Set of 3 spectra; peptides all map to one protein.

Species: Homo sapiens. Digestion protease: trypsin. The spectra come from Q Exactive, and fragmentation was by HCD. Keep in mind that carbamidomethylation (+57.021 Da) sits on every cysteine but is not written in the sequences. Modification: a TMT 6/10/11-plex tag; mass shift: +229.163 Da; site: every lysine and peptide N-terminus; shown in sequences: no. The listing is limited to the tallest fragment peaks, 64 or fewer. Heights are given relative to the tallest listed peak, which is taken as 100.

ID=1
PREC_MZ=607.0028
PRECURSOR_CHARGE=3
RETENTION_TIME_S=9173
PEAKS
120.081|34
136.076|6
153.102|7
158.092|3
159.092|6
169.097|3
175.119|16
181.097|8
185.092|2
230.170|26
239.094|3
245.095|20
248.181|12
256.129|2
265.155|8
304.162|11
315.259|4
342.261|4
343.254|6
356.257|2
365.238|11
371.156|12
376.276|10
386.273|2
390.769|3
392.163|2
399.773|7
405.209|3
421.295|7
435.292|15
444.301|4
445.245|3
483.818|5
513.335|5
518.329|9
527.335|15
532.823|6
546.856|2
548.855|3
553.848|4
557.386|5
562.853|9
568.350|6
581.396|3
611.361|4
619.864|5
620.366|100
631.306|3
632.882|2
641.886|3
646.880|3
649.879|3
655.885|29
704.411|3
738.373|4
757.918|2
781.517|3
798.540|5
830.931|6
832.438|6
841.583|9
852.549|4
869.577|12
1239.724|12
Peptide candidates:
1) RVIISAPSADAPM[Oxidation]FV	fairly confident, 95%
Identified fragments: 265.155 is y2 | 386.273 is b1 | 356.257 is b4^2 | 798.540 is b5 | 399.773 is b5^2 | 869.577 is b6 | 435.292 is b6^2 | 483.818 is b7^2 | 527.335 is b8^2 | 562.853 is b9^2 | 1239.724 is b10 | 620.366 is b10^2 | 655.885 is b11^2 | 704.411 is b12^2 | 445.245 is y4-CH4SO | 631.306 is y6-CH4SO | 581.396 is b3-NH3 | 781.517 is b5-NH3 | 390.769 is b5-H2O^2 | 852.549 is b6-NH3 | 518.329 is b8-H2O^2 | 553.848 is b9-H2O^2 | 611.361 is b10-H2O^2 | 646.880 is b11-H2O^2 | 841.583 is a6 | 169.097 is internal AP | 185.092 is internal PS | 245.095 is internal PM[Oxidation] | 256.129 is internal SAP | 371.156 is internal PSAD | 392.163 is internal PM[Oxidation]F | 120.081 is Imm-F | 230.170 is tag ion

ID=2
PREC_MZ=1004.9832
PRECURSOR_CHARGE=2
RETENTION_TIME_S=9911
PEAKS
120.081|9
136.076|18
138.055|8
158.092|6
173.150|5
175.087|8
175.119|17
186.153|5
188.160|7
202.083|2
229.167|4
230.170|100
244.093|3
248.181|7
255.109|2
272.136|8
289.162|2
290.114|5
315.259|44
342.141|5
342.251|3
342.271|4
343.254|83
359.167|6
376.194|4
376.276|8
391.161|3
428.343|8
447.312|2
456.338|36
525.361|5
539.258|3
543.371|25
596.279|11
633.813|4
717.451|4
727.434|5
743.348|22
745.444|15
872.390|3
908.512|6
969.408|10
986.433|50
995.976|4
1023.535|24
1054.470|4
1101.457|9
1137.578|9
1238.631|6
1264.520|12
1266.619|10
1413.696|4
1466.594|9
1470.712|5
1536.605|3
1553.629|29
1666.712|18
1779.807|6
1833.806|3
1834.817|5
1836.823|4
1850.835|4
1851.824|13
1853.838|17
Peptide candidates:
1) LISW[Oxidation]YDNEFGYSNR	fairly confident, 90%
Identified fragments: 175.119 is y1 | 289.162 is y2 | 376.194 is y3 | 539.258 is y4 | 596.279 is y5 | 743.348 is y6 | 872.390 is y7 | 986.433 is y8 | 1101.457 is y9 | 1264.520 is y10 | 1466.594 is y11 | 1553.629 is y12 | 1666.712 is y13 | 343.254 is b1 | 456.338 is b2 | 543.371 is b3 | 745.444 is b4 | 908.512 is b5 | 1023.535 is b6 | 1137.578 is b7 | 1266.619 is b8 | 1413.696 is b9 | 1470.712 is b10 | 158.092 is y1-NH3 | 272.136 is y2-NH3 | 359.167 is y3-NH3 | 969.408 is y8-NH3 | 1536.605 is y12-NH3 | 525.361 is b3-H2O | 727.434 is b4-H2O | 315.259 is a1 | 428.343 is a2 | 717.451 is a4 | 1238.631 is a8 | 995.976 is p-H2O^2 | 202.083 is internal SN | 244.093 is internal NE | 290.114 is internal SW[Oxidation] | 391.161 is internal NEF | 120.081 is Imm-F | 136.076 is Imm-Y | 230.170 is tag ion

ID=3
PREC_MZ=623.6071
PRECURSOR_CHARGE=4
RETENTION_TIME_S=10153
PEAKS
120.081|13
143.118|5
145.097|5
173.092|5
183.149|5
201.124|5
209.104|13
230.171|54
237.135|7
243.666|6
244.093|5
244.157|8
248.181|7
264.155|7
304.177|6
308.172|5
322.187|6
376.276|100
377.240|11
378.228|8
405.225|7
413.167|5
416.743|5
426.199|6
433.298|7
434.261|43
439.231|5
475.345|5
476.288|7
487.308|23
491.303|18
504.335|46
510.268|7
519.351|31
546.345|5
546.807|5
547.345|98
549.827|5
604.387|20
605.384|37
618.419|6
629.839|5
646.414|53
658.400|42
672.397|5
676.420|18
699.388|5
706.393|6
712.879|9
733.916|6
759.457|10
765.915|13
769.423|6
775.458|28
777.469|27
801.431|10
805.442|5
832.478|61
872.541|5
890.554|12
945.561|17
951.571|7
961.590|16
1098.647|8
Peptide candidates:
1) FGIVEGLM[Oxidation]TTVHAITATQK	confident, 99%
Identified fragments: 376.276 is y1 | 504.335 is y2 | 605.384 is y3 | 676.420 is y4 | 777.469 is y5 | 890.554 is y6 | 961.590 is y7 | 1098.647 is y8 | 549.827 is y8^2 | 377.240 is b1 | 434.261 is b2 | 547.345 is b3 | 646.414 is b4 | 775.458 is b5 | 832.478 is b6 | 945.561 is b7 | 765.915 is b12^2 | 801.431 is b13^2 | 487.308 is y2-NH3 | 244.157 is y2-NH3^2 | 759.457 is y5-H2O | 872.541 is y6-H2O | 519.351 is a3 | 618.419 is a4 | 145.097 is internal TA-CO | 173.092 is internal TA | 201.124 is internal TV | 209.104 is internal HA | 237.135 is internal VH | 308.172 is internal VHA | 322.187 is internal HAI | 439.231 is internal TTVH | 120.081 is Imm-F | 230.171 is tag ion

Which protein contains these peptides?
Glyceraldehyde-3-phosphate dehydrogenase (GAPDH, P04406).

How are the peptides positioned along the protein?
RVIISAPSADAPMFV (118-132), FGIVEGLMTTVHAITATQK (168-186), LISWYDNEFGYSNR (310-323).

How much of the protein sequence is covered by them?
Coverage: 48 of 335 residues, 14%.